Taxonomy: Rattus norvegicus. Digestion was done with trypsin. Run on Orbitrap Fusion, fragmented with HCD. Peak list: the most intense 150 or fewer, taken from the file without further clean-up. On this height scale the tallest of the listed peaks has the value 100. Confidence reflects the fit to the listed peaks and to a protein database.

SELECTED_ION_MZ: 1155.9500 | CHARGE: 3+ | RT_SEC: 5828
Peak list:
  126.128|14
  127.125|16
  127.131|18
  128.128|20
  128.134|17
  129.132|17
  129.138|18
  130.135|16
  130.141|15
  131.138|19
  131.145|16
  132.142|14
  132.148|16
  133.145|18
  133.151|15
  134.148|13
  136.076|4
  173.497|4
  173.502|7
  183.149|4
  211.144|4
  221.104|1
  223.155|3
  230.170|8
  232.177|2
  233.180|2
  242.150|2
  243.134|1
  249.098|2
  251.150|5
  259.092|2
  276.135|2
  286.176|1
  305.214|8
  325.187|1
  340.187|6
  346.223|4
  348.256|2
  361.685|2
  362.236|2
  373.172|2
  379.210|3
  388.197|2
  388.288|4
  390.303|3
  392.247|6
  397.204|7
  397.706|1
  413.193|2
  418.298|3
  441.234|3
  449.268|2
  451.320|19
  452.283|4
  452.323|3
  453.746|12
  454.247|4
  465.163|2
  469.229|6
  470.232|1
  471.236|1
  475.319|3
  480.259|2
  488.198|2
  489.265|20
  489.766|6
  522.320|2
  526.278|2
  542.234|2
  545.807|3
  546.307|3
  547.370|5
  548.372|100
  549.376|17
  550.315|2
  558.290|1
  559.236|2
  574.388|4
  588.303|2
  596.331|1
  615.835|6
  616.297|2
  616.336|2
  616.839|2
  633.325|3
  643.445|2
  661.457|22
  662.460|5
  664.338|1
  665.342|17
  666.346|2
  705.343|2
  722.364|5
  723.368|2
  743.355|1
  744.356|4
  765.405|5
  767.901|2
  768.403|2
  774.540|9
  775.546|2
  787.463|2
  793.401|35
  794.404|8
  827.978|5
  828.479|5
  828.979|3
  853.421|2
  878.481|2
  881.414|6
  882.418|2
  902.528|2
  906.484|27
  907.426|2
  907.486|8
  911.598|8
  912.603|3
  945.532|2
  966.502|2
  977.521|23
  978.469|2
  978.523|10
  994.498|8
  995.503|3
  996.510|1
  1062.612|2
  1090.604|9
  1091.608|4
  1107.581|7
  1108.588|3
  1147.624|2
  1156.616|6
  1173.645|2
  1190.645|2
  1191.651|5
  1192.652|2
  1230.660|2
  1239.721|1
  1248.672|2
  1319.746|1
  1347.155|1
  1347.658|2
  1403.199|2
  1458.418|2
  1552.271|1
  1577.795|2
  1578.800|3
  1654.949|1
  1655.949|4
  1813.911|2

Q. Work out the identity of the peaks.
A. 126.13 (reporter), 127.13 (reporter), 127.13 (reporter), 128.13 (reporter), 128.13 (reporter), 129.13 (reporter), 129.14 (reporter), 130.14 (reporter), 130.14 (reporter), 131.14 (reporter), 131.15 (reporter), 132.14 (reporter), 132.15 (reporter), 133.15 (reporter), 133.15 (reporter), 134.15 (reporter), 136.08 (imm(Y)), 183.15 (internal-PL-CO), 211.14 (internal-PL), 223.16 (internal-HL-CO), 242.15 (internal-GAI), 243.13 (internal-LE), 251.15 (internal-HL), 259.09 (internal-EE), 276.14 (internal-FQ), 286.18 (internal-ALT), 305.21 (intact tag), 340.19 (internal-PLE), 373.17 (internal-TGVD), 379.21 (internal-QHL), 392.25 (b1), 413.19 (internal-FQH), 449.27 (b2), 451.32 (y1), 452.32 (y1 isotope), 465.16 (internal-DDAY), 469.23 (internal-PLEE), 470.23 (internal-PLEE isotope), 522.32 (a3), 526.28 (internal-FQHL), 542.23 (internal-EFQH), 548.37 (y2), 549.38 (y2 isotope), 550.32 (b3), 616.30 (internal-PLEEF), 643.45 (y3-H2O), 661.46 (y3), 662.46 (y3 isotope), 665.34 (b4), 666.35 (b4 isotope), 722.36 (b5), 723.37 (b5 isotope), 744.36 (internal-PLEEFQ), 765.41 (a6), 774.54 (y4), 775.55 (y4 isotope), 793.40 (b6), 794.40 (b6 isotope), 827.98 (y11 2+), 828.48 (y11 2+ isotope), 828.98 (y11 2+ 2nd isotope), 906.48 (b7), 907.49 (b7 isotope), 911.60 (y5), 912.60 (y5 isotope), 977.52 (b8), 978.52 (b8 isotope), 1062.61 (a9), 1090.60 (b9), 1091.61 (b9 isotope), 1173.65 (b10-H2O), 1191.65 (b10), 1192.65 (b10 isotope), 1230.66 (b11-H2O), 1248.67 (b11), 1403.20 (b24 2+), 1577.80 (b14), 1578.80 (b14 isotope), 1654.95 (y11)

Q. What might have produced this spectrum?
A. [TMTpro]-SGTDGAIALTGVDDAYPLEEFQHLLPK[TMTpro] (0.99)